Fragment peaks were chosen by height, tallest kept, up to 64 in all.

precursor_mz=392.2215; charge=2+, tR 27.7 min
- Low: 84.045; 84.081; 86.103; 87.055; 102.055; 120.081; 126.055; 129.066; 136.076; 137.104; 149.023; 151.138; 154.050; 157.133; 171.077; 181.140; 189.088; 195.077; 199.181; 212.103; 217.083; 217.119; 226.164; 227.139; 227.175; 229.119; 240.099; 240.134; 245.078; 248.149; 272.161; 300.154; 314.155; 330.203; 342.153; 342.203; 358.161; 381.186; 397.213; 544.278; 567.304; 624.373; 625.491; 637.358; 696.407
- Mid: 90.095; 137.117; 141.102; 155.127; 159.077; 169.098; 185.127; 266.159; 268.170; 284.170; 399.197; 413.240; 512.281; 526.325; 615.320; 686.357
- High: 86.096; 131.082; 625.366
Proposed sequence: SALLDEK(+8.01)
Confidence: 0.99
Modifications: a heavy SILAC label on K7
Theoretical neutral mass: 782.4265 Da
Intensity explained: 63%
Precursor neutral mass: 782.428 Da
Stretches of unproven order: none
Fragment annotation:
84.045,E-18 immonium
86.096,L/I immonium
102.055,E immonium
131.082,a2
137.117,y1-18
155.127,y1
157.133,int AL-28
159.077,b2
185.127,int AL
199.181,int LL-28
217.083,int DE-28
227.175,int LL
229.119,int LD
245.078,int DE
266.159,y2-18
272.161,b3
284.170,y2
342.203,int LLD
358.161,int LDE
381.186,y3-18
399.197,y3
413.240,int ALLD
512.281,y4
625.366,y5
696.407,y6

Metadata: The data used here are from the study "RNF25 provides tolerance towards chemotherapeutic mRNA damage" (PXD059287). This one is from Homo sapiens. Sample conditions: strain: HAP1; material: cells; dose: 5 µM; time: 4 hours; extract: diGly (ubiquitin remnant) peptide enrichment. Enzyme used for proteolysis: trypsin. The spectra come from Q Exactive Plus, and fragmentation was by HCD.